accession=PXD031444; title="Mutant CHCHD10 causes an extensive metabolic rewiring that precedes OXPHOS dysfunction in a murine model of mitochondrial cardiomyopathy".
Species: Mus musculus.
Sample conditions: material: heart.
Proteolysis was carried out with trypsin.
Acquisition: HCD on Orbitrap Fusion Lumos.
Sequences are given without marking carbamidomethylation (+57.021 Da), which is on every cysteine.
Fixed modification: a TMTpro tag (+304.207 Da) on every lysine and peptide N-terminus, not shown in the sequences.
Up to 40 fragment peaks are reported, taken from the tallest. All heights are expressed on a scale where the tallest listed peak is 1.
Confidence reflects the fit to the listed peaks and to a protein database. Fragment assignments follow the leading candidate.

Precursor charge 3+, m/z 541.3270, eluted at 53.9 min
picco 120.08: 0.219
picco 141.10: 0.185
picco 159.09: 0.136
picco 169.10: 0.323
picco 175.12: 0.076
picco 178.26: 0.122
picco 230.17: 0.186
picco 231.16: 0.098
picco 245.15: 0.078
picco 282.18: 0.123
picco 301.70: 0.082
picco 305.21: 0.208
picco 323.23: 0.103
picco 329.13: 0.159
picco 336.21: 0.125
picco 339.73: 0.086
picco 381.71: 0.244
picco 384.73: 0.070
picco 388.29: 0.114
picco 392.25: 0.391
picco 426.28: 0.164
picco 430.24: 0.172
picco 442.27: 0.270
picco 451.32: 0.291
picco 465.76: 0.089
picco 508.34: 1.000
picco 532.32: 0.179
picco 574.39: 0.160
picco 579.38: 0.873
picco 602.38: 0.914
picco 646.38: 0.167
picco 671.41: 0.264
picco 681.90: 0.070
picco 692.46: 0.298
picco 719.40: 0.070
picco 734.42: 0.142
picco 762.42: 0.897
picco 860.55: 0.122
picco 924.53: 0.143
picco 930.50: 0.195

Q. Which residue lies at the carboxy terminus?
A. K (lysine).

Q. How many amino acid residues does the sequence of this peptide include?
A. Length: 10 residues.

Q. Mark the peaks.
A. y2 = 508.34, b3 = 602.38, b4 = 762.42, y3 = 579.38, b1 = 392.25, int. PA = 169.10, y4 = 692.46, y1 = 451.32, intact tag = 305.21, b6 = 930.50, int. PA-CO = 141.10, a3 = 574.39, int. CPA = 329.13, a4 = 734.42, int. PAL = 282.18, y6 = 860.55

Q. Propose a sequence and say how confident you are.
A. SPICPALAGK (prob. 0.99)

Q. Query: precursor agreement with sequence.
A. theoretical_mz=541.3246; error=+4.5 ppm.

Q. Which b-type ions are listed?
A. b1, b3, b4 and b6.

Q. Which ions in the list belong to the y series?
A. y1, y2, y3, y4 and y6.